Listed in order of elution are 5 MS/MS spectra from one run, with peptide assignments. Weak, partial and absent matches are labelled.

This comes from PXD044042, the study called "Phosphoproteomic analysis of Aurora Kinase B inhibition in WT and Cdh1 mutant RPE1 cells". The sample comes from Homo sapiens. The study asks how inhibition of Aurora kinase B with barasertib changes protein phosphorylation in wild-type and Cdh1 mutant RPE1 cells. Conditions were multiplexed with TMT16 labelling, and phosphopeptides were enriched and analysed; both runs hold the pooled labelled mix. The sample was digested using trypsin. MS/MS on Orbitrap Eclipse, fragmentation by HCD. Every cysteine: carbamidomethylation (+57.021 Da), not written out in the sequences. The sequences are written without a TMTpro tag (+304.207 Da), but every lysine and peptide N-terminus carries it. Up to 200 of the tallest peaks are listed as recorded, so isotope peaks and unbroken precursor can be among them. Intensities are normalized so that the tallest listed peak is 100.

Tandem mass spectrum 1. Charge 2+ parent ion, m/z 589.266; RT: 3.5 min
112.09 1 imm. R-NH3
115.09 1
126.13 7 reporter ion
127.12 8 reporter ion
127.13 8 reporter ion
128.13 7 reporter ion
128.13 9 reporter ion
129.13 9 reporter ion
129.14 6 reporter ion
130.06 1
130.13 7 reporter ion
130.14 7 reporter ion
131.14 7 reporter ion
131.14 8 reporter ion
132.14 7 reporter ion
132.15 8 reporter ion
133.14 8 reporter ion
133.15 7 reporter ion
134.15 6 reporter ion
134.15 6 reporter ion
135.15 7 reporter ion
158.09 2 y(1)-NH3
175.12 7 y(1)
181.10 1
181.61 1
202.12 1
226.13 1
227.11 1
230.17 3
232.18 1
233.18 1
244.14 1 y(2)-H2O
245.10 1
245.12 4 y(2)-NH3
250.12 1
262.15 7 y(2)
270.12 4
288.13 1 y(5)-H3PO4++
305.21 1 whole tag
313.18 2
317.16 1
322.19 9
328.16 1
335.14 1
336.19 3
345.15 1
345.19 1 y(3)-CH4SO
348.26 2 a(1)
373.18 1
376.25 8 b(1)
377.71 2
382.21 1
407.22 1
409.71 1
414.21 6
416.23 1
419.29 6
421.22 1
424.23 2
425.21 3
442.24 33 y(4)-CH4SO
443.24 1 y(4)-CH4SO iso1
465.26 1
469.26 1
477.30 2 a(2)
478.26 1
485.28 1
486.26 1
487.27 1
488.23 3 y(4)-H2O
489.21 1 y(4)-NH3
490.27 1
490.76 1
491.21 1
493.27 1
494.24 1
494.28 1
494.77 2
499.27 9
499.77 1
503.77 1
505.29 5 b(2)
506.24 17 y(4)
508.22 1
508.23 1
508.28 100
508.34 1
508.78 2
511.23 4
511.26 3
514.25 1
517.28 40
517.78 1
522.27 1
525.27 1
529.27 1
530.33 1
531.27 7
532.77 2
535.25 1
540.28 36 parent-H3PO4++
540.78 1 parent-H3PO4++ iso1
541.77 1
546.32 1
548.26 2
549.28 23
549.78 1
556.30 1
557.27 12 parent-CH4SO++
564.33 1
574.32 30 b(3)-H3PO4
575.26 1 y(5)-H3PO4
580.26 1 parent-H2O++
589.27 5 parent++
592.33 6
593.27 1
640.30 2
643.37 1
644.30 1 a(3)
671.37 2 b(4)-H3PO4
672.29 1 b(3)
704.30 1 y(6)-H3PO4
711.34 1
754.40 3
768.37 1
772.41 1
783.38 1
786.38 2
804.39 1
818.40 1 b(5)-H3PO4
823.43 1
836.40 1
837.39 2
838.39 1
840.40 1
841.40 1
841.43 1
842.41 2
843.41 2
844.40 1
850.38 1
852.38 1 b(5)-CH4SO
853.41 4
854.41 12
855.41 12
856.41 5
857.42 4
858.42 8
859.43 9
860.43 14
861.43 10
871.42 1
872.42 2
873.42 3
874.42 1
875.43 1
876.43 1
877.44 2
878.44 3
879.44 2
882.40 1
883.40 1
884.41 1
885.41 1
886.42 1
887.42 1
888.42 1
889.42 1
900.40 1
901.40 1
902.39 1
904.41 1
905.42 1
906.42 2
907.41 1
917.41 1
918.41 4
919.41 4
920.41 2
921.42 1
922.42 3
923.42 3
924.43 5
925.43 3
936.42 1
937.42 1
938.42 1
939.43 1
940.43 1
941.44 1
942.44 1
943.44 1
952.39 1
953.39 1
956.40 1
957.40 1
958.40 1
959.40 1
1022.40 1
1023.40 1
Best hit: AES[+79.9663]PM[+15.9949]SR 99%
Mods: phosphorylation on S3 and oxidation on M5 | Backbone bonds with an ion: 5 of 6

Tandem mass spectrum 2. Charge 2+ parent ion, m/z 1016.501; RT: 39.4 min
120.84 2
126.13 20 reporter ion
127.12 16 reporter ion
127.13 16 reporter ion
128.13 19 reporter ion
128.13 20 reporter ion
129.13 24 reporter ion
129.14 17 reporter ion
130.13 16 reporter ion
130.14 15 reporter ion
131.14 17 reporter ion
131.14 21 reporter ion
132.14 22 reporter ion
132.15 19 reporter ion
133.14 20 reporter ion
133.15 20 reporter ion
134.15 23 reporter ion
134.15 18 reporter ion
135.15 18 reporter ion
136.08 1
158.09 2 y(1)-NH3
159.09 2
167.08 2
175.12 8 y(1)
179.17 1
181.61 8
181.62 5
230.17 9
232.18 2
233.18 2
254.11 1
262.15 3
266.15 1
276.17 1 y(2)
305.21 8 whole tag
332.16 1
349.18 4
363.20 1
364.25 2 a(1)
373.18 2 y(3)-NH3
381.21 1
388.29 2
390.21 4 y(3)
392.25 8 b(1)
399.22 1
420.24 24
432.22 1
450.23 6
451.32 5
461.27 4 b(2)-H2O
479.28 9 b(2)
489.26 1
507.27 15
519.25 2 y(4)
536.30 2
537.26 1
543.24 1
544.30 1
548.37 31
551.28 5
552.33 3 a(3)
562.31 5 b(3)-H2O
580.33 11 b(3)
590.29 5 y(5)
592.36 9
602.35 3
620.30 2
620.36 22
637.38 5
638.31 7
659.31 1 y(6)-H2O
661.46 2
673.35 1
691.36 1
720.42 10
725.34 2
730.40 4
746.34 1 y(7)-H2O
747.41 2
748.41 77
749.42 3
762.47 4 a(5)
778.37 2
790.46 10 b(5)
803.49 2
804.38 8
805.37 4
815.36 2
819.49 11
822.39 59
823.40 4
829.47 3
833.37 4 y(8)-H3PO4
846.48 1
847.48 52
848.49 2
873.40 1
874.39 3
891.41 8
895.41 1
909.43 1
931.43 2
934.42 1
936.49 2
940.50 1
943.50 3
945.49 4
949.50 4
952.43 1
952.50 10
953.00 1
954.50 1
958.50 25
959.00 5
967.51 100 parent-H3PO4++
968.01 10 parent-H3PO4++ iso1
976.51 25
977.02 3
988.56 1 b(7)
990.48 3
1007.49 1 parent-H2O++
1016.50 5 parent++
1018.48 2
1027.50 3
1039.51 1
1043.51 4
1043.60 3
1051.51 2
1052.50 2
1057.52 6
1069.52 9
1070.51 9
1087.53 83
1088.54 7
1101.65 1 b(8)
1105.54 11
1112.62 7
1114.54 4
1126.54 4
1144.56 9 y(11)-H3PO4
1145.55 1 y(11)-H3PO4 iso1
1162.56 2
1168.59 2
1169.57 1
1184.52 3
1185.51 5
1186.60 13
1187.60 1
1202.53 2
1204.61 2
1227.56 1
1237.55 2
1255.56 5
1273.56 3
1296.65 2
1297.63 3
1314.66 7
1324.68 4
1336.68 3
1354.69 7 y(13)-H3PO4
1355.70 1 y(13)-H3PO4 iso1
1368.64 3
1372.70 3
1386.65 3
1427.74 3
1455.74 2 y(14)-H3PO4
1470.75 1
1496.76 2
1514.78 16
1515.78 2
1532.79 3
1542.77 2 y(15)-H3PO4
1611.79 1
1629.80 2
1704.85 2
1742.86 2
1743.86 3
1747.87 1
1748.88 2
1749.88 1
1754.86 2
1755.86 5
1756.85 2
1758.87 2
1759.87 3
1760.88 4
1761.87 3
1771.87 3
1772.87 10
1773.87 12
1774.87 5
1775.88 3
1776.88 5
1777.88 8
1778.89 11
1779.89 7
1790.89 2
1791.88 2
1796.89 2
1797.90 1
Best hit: SSTPLPTIS[+79.9663]SSAENTR 40%; or SSTPLPTISSS[+79.9663]AENTR 25%; or SSTPLPTISS[+79.9663]SAENTR 20%; or SSTPLPT[+79.9663]ISSSAENTR 15%

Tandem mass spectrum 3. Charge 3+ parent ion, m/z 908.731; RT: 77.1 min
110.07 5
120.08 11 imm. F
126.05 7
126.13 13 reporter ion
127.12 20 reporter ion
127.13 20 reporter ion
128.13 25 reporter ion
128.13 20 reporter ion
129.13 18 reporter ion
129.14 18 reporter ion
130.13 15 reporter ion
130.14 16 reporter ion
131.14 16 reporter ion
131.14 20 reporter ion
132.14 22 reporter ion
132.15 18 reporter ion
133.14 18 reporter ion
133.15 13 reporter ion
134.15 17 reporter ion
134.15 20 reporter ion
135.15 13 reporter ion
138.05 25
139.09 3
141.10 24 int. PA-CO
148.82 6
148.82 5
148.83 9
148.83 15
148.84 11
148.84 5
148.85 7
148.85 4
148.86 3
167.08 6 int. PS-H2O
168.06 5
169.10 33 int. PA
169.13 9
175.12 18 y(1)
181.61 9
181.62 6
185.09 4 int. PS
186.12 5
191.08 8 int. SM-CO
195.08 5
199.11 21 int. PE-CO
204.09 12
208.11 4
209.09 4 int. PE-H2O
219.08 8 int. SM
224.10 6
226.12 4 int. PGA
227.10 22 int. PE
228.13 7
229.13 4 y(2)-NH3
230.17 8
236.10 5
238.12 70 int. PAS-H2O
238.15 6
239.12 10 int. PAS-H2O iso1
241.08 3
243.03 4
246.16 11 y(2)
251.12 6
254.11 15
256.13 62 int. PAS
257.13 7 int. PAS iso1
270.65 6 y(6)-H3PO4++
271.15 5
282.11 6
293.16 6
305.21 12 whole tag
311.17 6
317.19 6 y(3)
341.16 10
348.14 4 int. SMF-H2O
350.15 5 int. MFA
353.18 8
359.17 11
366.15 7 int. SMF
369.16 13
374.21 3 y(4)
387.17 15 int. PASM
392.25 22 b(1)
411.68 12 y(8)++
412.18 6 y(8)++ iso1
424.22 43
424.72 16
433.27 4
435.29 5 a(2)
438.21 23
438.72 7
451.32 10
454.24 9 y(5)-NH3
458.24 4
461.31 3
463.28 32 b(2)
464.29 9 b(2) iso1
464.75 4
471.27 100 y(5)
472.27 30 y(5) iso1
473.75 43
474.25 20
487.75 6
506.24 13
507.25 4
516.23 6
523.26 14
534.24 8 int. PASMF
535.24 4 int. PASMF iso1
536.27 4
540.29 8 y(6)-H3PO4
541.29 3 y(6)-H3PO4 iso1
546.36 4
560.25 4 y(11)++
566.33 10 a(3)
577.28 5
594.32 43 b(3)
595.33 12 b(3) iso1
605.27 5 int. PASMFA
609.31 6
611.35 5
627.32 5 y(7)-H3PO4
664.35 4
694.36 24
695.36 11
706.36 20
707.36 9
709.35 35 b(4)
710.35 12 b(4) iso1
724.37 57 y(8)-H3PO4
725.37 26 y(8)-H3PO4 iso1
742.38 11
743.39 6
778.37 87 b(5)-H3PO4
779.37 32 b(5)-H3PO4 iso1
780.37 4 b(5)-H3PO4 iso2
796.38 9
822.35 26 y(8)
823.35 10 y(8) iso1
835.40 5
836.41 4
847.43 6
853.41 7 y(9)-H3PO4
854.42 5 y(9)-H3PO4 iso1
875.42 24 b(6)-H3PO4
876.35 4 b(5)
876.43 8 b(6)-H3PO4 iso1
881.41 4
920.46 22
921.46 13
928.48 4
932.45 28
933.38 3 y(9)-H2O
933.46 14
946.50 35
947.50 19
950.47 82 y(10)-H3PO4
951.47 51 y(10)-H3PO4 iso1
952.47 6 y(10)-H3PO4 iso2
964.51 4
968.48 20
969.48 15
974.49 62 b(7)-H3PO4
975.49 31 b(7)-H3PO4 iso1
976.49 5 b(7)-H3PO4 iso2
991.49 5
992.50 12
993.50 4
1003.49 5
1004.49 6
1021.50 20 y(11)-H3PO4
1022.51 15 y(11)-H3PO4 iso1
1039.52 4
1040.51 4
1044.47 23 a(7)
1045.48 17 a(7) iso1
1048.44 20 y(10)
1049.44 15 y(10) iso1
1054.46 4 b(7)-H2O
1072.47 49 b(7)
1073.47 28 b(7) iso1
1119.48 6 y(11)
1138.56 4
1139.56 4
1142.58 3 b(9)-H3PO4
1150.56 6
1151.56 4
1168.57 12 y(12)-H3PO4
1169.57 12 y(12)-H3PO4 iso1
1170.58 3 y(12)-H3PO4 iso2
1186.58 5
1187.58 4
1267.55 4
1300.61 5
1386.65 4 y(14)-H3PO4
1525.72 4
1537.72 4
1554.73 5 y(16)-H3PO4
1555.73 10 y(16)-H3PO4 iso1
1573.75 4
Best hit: SAMDS[+79.9663]PVPASMFAPEPSS[+79.9663]PGAAR 95%
Mods: phosphorylation on S5 and phosphorylation on S18 | Backbone bonds with an ion: 14 of 22

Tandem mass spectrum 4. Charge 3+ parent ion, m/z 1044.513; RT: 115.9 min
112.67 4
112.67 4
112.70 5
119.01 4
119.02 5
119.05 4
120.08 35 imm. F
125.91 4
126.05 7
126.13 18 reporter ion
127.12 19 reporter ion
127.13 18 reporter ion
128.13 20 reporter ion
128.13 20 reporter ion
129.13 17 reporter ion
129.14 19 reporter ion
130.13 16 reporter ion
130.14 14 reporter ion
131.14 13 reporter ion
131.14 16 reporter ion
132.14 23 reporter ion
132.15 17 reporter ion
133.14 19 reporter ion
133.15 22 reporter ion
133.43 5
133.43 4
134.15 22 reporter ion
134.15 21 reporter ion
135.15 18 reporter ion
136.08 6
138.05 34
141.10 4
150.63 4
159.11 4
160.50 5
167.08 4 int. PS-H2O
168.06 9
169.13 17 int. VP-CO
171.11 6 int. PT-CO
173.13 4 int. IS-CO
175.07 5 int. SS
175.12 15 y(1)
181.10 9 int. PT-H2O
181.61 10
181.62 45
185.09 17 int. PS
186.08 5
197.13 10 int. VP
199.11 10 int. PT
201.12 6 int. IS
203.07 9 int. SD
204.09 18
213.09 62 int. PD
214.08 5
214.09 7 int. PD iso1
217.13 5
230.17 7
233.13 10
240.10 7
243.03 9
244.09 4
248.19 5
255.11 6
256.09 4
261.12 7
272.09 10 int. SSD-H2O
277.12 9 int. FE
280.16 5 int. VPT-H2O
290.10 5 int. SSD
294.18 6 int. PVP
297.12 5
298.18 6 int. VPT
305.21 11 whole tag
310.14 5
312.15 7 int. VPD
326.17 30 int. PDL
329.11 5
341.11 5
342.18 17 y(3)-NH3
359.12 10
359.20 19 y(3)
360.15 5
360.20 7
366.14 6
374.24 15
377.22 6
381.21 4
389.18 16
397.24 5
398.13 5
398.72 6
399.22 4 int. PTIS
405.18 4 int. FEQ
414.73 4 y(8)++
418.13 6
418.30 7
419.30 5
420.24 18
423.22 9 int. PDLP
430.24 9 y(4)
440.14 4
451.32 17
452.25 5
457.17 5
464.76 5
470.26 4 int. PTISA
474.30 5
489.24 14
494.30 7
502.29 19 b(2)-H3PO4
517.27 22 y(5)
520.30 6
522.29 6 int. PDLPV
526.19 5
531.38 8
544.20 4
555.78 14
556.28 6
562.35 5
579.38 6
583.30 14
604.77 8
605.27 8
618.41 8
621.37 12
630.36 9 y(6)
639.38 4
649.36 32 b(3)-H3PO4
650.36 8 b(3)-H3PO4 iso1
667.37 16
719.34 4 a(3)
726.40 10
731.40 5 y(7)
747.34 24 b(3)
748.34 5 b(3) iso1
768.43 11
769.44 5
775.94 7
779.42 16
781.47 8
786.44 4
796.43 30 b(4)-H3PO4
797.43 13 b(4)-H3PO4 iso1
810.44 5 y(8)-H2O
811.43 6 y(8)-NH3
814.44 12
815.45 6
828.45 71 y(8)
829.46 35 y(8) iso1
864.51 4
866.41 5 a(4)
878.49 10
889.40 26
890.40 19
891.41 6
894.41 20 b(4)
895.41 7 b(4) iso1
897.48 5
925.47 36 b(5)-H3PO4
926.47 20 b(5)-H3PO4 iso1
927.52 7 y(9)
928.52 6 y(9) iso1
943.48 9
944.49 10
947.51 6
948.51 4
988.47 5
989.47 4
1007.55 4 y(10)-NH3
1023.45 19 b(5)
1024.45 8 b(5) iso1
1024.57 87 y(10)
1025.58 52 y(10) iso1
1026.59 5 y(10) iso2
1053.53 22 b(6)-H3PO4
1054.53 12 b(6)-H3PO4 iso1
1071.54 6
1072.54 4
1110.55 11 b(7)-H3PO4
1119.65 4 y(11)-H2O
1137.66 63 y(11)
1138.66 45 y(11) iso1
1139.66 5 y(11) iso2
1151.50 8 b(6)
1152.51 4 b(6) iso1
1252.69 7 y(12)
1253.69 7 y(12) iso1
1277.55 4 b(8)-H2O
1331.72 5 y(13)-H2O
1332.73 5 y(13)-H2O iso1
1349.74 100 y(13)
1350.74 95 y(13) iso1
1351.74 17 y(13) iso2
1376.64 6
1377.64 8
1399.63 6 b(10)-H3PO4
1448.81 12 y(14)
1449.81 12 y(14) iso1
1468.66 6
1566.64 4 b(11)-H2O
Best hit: S[+79.9663]QFFEQGSSDSVVPDLPVPTISAPSR 99%
Mods: phosphorylation on S1 | Backbone bonds with an ion: 17 of 25

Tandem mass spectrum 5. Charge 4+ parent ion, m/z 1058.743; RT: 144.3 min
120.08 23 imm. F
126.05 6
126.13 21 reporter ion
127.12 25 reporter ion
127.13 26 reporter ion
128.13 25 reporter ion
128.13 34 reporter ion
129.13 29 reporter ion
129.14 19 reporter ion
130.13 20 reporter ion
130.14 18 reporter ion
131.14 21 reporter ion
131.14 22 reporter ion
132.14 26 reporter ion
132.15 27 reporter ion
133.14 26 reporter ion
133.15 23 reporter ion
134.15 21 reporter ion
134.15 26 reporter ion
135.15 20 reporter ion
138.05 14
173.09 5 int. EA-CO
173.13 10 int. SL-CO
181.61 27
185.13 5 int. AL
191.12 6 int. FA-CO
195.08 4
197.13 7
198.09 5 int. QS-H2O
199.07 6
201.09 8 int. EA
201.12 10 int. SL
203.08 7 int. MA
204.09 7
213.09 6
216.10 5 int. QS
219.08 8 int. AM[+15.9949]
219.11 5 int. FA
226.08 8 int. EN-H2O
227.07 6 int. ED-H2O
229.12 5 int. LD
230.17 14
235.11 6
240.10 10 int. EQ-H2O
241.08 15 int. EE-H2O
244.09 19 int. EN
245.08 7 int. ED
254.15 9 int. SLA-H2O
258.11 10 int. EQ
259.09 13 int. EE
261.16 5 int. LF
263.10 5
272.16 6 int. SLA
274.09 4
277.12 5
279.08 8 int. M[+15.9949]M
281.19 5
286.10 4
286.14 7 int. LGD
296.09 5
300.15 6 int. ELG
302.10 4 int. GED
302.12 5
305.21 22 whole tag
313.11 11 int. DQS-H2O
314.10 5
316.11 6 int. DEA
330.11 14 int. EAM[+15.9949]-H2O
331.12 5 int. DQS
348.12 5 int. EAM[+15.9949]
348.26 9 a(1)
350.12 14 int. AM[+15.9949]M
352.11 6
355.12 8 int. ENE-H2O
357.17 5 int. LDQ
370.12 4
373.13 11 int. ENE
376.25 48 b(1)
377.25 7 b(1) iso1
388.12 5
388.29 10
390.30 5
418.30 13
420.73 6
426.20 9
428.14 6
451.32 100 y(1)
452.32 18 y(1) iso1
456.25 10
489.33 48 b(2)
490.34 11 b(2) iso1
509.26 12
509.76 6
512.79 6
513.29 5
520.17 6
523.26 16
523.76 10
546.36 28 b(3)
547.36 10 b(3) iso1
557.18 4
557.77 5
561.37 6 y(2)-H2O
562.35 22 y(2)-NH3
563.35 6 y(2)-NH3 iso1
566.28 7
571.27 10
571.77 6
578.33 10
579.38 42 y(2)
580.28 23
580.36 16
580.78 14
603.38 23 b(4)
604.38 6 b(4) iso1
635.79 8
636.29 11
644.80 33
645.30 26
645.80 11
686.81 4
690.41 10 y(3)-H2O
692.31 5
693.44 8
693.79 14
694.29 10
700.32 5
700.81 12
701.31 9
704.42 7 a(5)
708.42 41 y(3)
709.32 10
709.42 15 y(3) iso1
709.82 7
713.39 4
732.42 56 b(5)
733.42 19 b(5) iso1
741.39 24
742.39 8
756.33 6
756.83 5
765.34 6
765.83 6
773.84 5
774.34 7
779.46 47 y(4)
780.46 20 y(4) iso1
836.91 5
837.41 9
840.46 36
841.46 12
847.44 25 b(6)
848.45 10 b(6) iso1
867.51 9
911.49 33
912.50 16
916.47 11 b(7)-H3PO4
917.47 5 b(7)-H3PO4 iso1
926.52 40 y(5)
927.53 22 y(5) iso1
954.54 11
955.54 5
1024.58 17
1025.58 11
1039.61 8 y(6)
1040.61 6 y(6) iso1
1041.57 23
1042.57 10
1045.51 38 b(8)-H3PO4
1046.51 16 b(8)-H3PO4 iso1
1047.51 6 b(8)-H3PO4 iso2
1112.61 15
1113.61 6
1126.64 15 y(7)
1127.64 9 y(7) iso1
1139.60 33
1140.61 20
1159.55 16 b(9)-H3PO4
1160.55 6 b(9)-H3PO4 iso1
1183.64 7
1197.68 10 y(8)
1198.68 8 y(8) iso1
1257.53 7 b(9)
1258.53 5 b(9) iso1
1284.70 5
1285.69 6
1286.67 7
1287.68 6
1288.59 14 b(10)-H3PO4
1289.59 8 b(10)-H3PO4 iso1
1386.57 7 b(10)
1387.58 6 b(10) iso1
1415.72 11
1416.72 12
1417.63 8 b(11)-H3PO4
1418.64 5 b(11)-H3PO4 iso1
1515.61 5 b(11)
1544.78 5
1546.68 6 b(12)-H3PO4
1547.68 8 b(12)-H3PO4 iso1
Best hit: ALGGEDS[+79.9663]ENEEELGDEAM[+15.9949]MALDQSLASLFAEQK 50%; or ALGGEDS[+79.9663]ENEEELGDEAMM[+15.9949]ALDQSLASLFAEQK 50%